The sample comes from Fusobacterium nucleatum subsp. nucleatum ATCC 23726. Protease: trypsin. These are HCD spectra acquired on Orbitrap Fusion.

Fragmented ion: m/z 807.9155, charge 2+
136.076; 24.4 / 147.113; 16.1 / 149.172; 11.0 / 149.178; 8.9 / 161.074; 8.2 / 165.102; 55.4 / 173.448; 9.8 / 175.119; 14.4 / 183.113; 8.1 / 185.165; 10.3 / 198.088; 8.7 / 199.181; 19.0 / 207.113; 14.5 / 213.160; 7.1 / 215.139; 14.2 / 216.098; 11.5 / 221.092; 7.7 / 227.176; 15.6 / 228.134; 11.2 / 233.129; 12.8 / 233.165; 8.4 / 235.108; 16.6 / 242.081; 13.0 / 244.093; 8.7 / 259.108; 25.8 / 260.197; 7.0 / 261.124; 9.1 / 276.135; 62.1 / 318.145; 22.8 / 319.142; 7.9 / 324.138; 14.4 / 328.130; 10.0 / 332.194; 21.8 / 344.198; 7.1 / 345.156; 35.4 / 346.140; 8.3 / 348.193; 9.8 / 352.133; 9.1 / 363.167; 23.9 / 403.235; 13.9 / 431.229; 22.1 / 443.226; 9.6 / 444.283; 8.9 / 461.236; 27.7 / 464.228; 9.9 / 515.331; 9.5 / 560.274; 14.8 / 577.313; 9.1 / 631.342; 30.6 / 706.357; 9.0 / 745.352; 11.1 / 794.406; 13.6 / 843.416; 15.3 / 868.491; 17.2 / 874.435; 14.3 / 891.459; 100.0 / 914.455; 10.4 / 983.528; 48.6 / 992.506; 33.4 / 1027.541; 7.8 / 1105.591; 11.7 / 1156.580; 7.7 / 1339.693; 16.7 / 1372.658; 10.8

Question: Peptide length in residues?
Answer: A total of 14 residues.

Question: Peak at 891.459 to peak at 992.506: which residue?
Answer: Gap: 101.047 | Match: threonine (T) | Residue mass: 101.048

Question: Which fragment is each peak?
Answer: 147.113 = y1 +K | 332.194 = y3 +NA | 461.236 = y4 +E | 631.342 = y6 +GI | 794.406 = y7 +Y | 891.459 = y8 +P | 992.506 = y9 +T | 1105.591 = y10 +L | 1339.693 = y12 +SF | 276.135 = b2 +FQ | 363.167 = b3 +S | 443.226 = y4-H2O | 874.435 = y8-NH3 | 259.108 = b2-NH3 | 345.156 = b3-H2O | 346.140 = b3-NH3 | 706.357 = b6-H2O | 198.088 = internal QS-H2O | 207.113 = internal SF-CO | 215.139 = internal LT | 216.098 = internal QS | 221.092 = internal YG | 233.129 = internal PY-CO | 235.108 = internal SF | 244.093 = internal EN | 261.124 = internal PY | 318.145 = internal PYG | 348.193 = internal SFL | 431.229 = internal PYGI | 560.274 = internal PYGIE | 136.076 = immonium Y

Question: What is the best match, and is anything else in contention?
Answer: FQSFLTPYGIENAK (99%)

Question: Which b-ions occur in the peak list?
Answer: b2 and b3.

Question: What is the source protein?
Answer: UbiD family decarboxylase (HMPREF0397_1769, D5REY4), residues 976 to 989.

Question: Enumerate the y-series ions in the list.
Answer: y1, y3, y4, y6, y7, y8, y9, y10 and y12.